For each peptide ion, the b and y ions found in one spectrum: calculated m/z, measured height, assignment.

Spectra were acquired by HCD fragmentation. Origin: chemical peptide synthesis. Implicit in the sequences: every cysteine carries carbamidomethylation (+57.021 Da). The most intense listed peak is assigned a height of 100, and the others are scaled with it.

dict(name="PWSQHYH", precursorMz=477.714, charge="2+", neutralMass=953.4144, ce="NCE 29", mz_array=[156.077,284.139,319.140,429.188,456.199,636.289,671.290,799.352,857.369], intensity_array=[82.0,45.0,25.0,13.0,9.0,9.0,100.0,9.0,80.0], assignment=["y1","b2","y2","y6²⁺","y3","b5","y5","b6","y6"])

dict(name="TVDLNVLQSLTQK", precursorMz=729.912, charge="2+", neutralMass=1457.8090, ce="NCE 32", mz_array=[147.113,201.123,275.171,316.150,376.219,429.234,489.303,543.277,576.335,642.346,704.394,755.430,817.478,883.488,916.546,1030.589,1143.673,1258.700], intensity_array=[9.0,74.0,10.0,100.0,38.0,9.0,15.0,10.0,48.0,14.0,36.0,2.0,88.0,2.0,31.0,48.0,14.0,51.0], assignment=["y1","b2","y2","b3","y3","b4","y4","b5","y5","b6","y6","b7","y7","b8","y8","y9","y10","y11"])

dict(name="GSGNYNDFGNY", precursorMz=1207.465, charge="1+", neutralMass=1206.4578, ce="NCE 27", mz_array=[145.061,296.124,316.125,353.146,479.188,500.214,593.231,615.241,708.258,729.284,855.327,892.347,912.348,1026.391,1063.412], intensity_array=[6.3,23.8,31.7,14.3,68.3,33.3,44.4,14.3,95.2,42.8,100.0,20.6,39.7,44.4,9.5], assignment=["b2","y2","b4","y3","b5","y4","b6","y5","b7","y6","b8","y7","b9","b10","y9"])

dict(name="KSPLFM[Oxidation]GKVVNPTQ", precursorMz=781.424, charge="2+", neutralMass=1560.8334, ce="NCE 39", mz_array=[147.076,216.134,248.124,313.187,345.177,389.202,426.271,453.249,459.220,502.784,552.318,558.288,573.340,609.339,720.375,777.396,785.452,842.473,905.491,989.508,1004.560,1103.628,1217.671], intensity_array=[96.5,19.5,95.4,9.2,100.0,1.1,5.7,1.1,13.8,4.6,4.6,1.1,6.9,1.1,3.4,6.9,1.1,6.9,8.0,1.1,2.3,4.6,3.4], assignment=["y1","b2","y2","b3","y3","b7²⁺","b4","b8²⁺","y4","b9²⁺","b10²⁺","y5","b5","b11²⁺","b6","b7","y7","y8","b8","y9","b9","b10","b11"])

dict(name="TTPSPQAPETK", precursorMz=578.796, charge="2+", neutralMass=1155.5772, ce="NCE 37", mz_array=[147.113,203.103,248.160,385.706,429.222,474.256,477.748,545.293,673.352,770.404,857.436,954.489], intensity_array=[8.0,26.0,40.0,98.0,8.0,84.0,10.0,47.0,15.0,100.0,32.0,34.0], assignment=["y1","b2","y2","y7²⁺","y8²⁺","y4","y9²⁺","y5","y6","y7","y8","y9"])

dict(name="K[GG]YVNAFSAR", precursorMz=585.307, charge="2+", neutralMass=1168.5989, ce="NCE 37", mz_array=[175.119,246.156,333.188,406.208,480.257,505.277,551.294,665.337,690.357,764.405,927.468], intensity_array=[14.0,4.0,10.0,7.0,14.0,10.0,18.0,61.0,1.0,100.0,58.0], assignment=["y1","y2","y3","b2","y4","b3","y5","y6","b5","y7","y8"])

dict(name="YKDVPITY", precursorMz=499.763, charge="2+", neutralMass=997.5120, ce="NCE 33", mz_array=[182.081,283.129,292.166,302.160,407.193,409.226,493.266,506.261,603.314,716.398,817.445,835.456], intensity_array=[100.0,78.0,11.0,6.0,20.0,5.0,9.0,28.0,13.0,17.0,9.0,1.0], assignment=["y1","y2","b2","b5²⁺","b3","b7²⁺","y4","b4","b5","b6","b7","y7"])

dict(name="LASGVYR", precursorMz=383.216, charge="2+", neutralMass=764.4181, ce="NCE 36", mz_array=[175.119,185.128,338.182,437.251,494.272,581.304,652.341], intensity_array=[48.0,25.0,20.0,8.0,25.0,100.0,63.0], assignment=["y1","b2","y2","y3","y4","y5","y6"])

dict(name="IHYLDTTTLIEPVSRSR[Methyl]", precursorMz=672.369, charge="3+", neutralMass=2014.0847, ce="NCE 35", mz_array=[189.135,251.150,276.167,358.214,414.214,422.735,479.277,535.819,586.343,636.867,687.391,715.421,744.904,801.446,844.464,882.978,945.468,951.508,957.548,1070.632,1171.636], intensity_array=[8.0,56.0,2.0,18.0,22.0,3.0,3.0,4.0,6.0,4.0,49.0,16.0,26.0,56.0,7.0,100.0,2.0,3.0,4.0,2.0,2.0], assignment=["y1","b2","y2","y6²⁺","b3","y7²⁺","y8²⁺","y9²⁺","y10²⁺","y11²⁺","y12²⁺","y6","y13²⁺","y14²⁺","y7","y15²⁺","b8","y16²⁺","y8","y9","b10"])